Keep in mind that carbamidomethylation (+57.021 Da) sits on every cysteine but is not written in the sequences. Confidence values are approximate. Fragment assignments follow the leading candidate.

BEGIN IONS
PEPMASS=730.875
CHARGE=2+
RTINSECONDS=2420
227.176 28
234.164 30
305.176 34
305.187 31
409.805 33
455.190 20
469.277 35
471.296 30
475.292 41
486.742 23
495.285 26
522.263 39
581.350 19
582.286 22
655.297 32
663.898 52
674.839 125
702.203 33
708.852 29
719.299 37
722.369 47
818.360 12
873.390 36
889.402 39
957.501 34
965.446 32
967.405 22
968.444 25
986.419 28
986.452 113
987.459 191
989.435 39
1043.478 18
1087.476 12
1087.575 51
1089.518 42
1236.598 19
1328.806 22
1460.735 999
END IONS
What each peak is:
ion	m/z
y3 +TGK	305.187
y5 +YN	582.286
y6 +D[+21.9819]	719.299
y7 +V	818.360
y8 +A	889.402
y9 +P	986.452
b2 +LL	227.176
b4 +FT	475.292
y9-H2O	968.444
precursor-NH3++	722.369
precursor	1460.735
What it could be:
1) LLFTPAVDYNTGK and a sodium ion in place of a proton (+21.982 Da), position not fixed by the fragments - 0.90
From protein: TonB-dependent receptor (CCNA_03248, A0A0H3CB68); Protein positions: 616-628; Organism: Caulobacter vibrioides; Measured neutral mass: 1459.735 Da

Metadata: organism=Caulobacter vibrioides NA1000. The sample: strain: NA1000; medium: PYE. The digesting enzyme was trypsin. The mass spectrometer used for acquisition was timsTOF Pro.